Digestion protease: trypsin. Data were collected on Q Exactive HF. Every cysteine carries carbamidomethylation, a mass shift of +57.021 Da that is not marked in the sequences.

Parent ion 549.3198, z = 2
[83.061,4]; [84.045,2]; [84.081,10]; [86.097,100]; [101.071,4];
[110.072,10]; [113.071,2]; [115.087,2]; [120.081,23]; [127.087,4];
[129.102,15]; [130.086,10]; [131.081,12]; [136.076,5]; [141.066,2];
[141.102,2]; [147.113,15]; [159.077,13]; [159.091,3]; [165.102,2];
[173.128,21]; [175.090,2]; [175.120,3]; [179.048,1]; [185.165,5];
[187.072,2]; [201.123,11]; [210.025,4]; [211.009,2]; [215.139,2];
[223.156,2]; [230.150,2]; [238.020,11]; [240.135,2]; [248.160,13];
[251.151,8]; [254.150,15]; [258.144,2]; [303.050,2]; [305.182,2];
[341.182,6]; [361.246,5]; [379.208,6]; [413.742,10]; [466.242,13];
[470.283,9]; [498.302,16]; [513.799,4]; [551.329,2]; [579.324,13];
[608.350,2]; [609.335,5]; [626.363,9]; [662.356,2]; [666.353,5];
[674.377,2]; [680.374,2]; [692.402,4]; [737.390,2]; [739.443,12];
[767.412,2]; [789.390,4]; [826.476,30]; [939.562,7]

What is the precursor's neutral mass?
The expression (m/z − 1.00728) × 2 evaluates to 1096.625 Da.

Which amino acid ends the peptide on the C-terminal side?
It is lysine (K).

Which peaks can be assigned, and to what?
147.113: y1, 248.160: y2, 361.246: y3, 498.302: y4, 626.363: y5, 739.443: y6, 826.476: y7, 413.742: y7++, 939.562: y8, 470.283: y8++, 513.799: y9++, 159.077: b2, 737.390: b7, 129.102: y1-H2O, 130.086: y1-NH3, 230.150: y2-H2O, 608.350: y5-H2O, 609.335: y5-NH3, 141.066: b2-H2O, 254.150: b3-H2O, 341.182: b4-H2O, 131.081: a2, 173.128: internal SL-CO, 201.123: internal SL, 215.139: internal IT, 223.156: internal HI-CO, 251.151: internal HI, 379.208: internal LQH, 466.242: internal SLQH, 84.045: immonium Q-NH3, 84.081: immonium K-NH3, 86.097: immonium L/I, 101.071: immonium Q, 110.072: immonium H

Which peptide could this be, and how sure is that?
#1 ASLSLQHITK (0.99)

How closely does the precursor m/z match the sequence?
+0.9 ppm, based on a calculated m/z of 549.3193.

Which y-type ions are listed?
y1, y2, y3, y4, y5, y6, y7, y8 and y9.